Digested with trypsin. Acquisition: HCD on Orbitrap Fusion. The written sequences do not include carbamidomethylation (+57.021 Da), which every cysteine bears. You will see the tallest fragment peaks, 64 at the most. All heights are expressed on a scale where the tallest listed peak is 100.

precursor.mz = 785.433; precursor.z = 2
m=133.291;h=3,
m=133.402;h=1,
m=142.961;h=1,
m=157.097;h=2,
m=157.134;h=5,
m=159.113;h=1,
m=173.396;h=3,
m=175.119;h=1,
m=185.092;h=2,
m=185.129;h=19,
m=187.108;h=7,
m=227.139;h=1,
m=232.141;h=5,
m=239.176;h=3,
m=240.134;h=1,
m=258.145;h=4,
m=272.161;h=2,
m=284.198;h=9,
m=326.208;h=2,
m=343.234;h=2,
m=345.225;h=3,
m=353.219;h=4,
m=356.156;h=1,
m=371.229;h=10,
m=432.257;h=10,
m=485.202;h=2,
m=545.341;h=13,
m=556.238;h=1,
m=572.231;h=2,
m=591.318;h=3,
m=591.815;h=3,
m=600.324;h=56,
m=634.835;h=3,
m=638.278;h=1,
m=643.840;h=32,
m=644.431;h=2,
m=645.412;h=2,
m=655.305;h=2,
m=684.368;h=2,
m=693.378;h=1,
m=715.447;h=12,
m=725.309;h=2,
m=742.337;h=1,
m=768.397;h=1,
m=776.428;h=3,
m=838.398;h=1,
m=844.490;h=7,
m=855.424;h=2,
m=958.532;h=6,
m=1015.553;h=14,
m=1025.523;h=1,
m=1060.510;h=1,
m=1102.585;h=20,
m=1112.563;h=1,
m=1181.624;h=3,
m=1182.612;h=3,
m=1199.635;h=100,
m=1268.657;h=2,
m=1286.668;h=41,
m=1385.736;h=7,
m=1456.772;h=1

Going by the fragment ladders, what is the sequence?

The precursor ion (m/z 785.433, charge 2+) has a neutral mass of 1568.851 Da.

y series, read from the C-terminus, starting from water plus a proton (19.018):
y1 175.119: +156.101 = R
y2 232.141: +57.022 = G
y3 345.225: +113.084 = L/I
y4 432.257: +87.032 = S
y5 545.341: +113.084 = L/I
y7 715.447: +170.106 = a gap, perhaps A + V, or G + L/I
y8 844.490: +129.043 = E
y9 958.532: +114.042 = N
y10 1015.553: +57.021 = G
y11 1102.585: +87.032 = S
y12 1199.635: +97.050 = P
y13 1286.668: +87.033 = S
y14 1385.736: +99.068 = V
y15 1456.772: +71.036 = A
From the last y ion to the whole peptide (MH+): 113.09 = L/I

b series, reading in from the N-terminus, initial value a proton (1.007):
b2 185.129: +184.122 = a gap, perhaps A + L/I
b3 284.198: +99.069 = V
b4 371.229: +87.031 = S
b? 855.424: +484.195 = residues not identified by this step
b? 1025.523: +170.099 = a gap, perhaps A + V, or G + L/I

These singly charged ions give only part of the sequence: LAVSPSGNE(170.099 Da)LSLGR. Read L as L or I.

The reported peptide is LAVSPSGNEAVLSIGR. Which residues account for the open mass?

- AV: calculated 170.106, observed 170.099
Its calculated mass is 1568.852 Da, and the precursor gives 1568.851.

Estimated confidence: 0.99
Annotated peaks:
mz,ion
1199.64,y12
600.32,y12^2
1286.67,y13
643.84,y13^2
1102.59,y11
185.13,b2
1015.55,y10
545.34,y5
715.45,y7
432.26,y4
371.23,b4
284.20,b3
844.49,y8
1385.74,y14
187.11,internal VS
958.53,y9
157.13,a2
232.14,y2
258.15,internal AVS
353.22,b4-H2O
591.82,y12-NH3^2
634.84,y13-H2O^2
345.23,y3
591.32,y12-H2O^2
1182.61,y12-NH3
776.43,parent-H2O^2
1181.62,y12-H2O
185.09,internal SP
1268.66,y13-H2O
684.37,y14-H2O^2
855.42,b9
485.20,internal PSGNE
157.10,internal SP-CO
343.23,a4
1025.52,b11
693.38,y14^2
556.24,internal PSGNEA
159.11,internal VS-CO
1456.77,y15
175.12,y1
356.16,internal PSGN
838.40,b9-NH3
240.13,internal AVS-H2O